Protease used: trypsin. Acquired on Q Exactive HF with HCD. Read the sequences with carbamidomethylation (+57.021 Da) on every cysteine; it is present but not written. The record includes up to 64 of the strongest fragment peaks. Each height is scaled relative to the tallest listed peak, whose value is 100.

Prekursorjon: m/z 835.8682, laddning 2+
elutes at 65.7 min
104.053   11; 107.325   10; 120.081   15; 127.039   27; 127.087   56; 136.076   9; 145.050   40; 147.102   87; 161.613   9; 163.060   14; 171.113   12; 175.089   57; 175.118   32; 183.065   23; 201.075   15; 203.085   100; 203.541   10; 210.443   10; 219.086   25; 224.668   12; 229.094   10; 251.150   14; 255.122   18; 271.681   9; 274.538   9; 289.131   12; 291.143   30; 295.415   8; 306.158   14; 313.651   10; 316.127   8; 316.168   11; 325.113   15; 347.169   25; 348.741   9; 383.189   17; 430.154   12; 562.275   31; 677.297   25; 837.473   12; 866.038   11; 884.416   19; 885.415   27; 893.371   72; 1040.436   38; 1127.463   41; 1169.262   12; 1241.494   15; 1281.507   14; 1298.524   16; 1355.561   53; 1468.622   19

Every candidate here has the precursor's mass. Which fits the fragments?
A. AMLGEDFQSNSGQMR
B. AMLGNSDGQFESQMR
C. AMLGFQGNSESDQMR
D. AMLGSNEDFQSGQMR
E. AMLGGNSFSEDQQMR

Answer: E
The number of matched b and y ions is 7 for A, 7 for B, 7 for C, 7 for D and 12 for E.

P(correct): 99%
Matched peaks:
ion	m/z
b2	203.085
y7	893.371
a2	175.089
y12	1355.561
y9	1127.463
y8	1040.436
y1	175.118
y4	562.275
y5	677.297
y13	1468.622
y11	1298.524
y10	1241.494
imm. F	120.081
y11-NH3	1281.507
y2	306.158
y2-NH3	289.131
internal LG	171.113
b3	316.168
imm. M	104.053
internal GGN	229.094